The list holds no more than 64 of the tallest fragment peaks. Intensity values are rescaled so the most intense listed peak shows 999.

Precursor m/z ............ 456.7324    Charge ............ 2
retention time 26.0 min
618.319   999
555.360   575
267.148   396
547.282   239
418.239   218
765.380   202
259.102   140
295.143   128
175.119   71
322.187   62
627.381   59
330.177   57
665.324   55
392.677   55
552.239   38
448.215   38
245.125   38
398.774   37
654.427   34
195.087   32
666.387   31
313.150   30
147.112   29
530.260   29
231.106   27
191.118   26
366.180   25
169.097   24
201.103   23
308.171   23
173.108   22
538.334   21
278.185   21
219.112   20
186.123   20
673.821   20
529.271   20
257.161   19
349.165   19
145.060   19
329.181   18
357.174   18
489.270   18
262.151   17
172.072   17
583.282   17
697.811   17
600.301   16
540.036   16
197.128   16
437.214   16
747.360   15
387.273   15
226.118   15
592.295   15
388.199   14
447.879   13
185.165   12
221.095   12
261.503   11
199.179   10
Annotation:
m/z 175.119: y1 +R
m/z 262.151: y2 +S
m/z 418.239: y4 +GV
m/z 547.282: y5 +E
m/z 618.319: y6 +A
m/z 765.380: y7 +F
m/z 295.143: b2 +FF
m/z 366.180: b3 +A
m/z 552.239: b5 +EG
m/z 245.125: y2-NH3
m/z 529.271: y5-H2O
m/z 530.260: y5-NH3
m/z 267.148: a2
m/z 448.215: precursor-NH3++
m/z 191.118: internal FA-CO
m/z 219.112: internal FA
m/z 357.174: internal AEGV
Likeliest peptide: FFAEGVSR
Certainty: secure
Formula: C42H61N11O12 | Precursor mass error: +0.1 ppm | Explained intensity: 59% | Cleavages seen: 7 of 7 | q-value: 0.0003 | Residues the ladder does not order: none

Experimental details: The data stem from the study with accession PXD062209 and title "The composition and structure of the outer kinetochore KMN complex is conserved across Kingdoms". organism=Arabidopsis thaliana. The sample: material: cell suspension culture; extract: GSrhino affinity purification, on-bead digest. Digestion was done with trypsin. The measurements were made on Q Exactive.